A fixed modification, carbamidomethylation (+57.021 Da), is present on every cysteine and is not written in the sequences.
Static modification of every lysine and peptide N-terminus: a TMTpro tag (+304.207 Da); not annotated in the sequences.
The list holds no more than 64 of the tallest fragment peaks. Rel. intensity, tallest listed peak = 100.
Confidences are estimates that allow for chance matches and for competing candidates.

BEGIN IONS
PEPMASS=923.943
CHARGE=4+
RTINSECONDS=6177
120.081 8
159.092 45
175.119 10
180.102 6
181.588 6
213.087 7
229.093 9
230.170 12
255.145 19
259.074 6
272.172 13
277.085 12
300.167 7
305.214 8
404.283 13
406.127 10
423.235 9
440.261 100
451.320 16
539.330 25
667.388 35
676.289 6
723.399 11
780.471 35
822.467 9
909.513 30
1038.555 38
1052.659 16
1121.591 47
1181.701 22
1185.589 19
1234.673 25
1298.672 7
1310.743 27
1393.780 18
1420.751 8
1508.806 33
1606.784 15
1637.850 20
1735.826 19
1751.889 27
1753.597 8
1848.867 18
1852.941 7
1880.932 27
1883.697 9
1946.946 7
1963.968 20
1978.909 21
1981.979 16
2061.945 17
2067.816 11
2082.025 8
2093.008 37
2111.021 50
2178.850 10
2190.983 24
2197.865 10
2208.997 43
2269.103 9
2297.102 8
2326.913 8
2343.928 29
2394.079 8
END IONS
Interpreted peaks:
* 175.119 = y1
* 272.172 = y2
* 440.261 = y4
* 539.330 = y5
* 667.388 = y6
* 780.471 = y7
* 909.513 = y8
* 1038.555 = y9
* 1185.589 = y10
* 1298.672 = y11
* 404.283 = b1
* 1052.659 = b4
* 1181.701 = b5
* 1310.743 = b6
* 1606.784 = b8
* 1735.826 = b9
* 1978.909 = b11
* 2208.997 = b13
* 255.145 = y2-17
* 423.235 = y4-17
* 1121.591 = y10-64
* 1234.673 = y11-64
* 1420.751 = y12-64
* 1393.780 = b7-98
* 1508.806 = b8-98
* 1637.850 = b9-98
* 1751.889 = b10-98
* 1880.932 = b11-98
* 1981.979 = b12-98
* 2061.945 = b12-18
* 2111.021 = b13-98
* 2190.983 = b13-18
* 2297.102 = b14-98
* 259.074 = internal-M(ox)E-18
* 277.085 = internal-M(ox)E
* 406.127 = internal-M(ox)EE
* 159.092 = immonium W
* 305.214 = cleaved tag
Proposed peptide: VSKEEET(ph)DENETEWLM(ox)EEIQVPAPR
Match probability: 0.99
Elemental formula: C143[13C]14H249N34[15N]4O59PS | Monoisotopic mass: 3691.7461 Da | Matched intensity: 76% | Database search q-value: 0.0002 | Observed mass: 3691.743 Da | Residues the ladder does not order: S2-E4, T7-D8, N10-E11, T12-E13, P22-A23

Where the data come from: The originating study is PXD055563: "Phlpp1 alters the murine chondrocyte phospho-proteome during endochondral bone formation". organism=Mus musculus. Sample details: material: chondrocytes; extract: phosphopeptide enriched (Fe-NTA); fraction: 03. Enzyme used for proteolysis: trypsin. The instrument was Orbitrap Fusion Lumos.